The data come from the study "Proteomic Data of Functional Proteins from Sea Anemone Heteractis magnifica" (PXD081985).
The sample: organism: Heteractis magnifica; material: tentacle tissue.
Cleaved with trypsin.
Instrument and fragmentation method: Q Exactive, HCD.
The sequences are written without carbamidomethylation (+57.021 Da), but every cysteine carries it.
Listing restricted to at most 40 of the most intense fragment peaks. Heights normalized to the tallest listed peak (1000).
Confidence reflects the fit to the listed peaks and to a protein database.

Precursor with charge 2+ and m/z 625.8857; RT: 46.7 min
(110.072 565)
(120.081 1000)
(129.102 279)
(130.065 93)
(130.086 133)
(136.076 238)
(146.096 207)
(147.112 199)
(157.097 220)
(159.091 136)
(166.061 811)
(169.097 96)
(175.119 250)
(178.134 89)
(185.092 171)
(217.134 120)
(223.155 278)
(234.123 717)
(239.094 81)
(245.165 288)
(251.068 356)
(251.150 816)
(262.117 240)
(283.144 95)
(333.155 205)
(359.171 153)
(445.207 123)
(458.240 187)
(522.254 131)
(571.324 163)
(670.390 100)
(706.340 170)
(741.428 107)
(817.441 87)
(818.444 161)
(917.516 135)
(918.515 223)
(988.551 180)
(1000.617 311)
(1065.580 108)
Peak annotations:
  147.112 y1
  1000.617 y9
  251.150 b2
  129.102 y1-H2O
  130.086 y1-NH3
  223.155 a2
  359.171 int(PFN)
  458.240 int(PFNV)
  571.324 int(PFNVL)
  670.390 int(PFNVLV)
  110.072 immonium H
  120.081 immonium F
Call: IHPFNVLVALK
How sure: possible, 40%
Precursor neutral mass: 1249.757 Da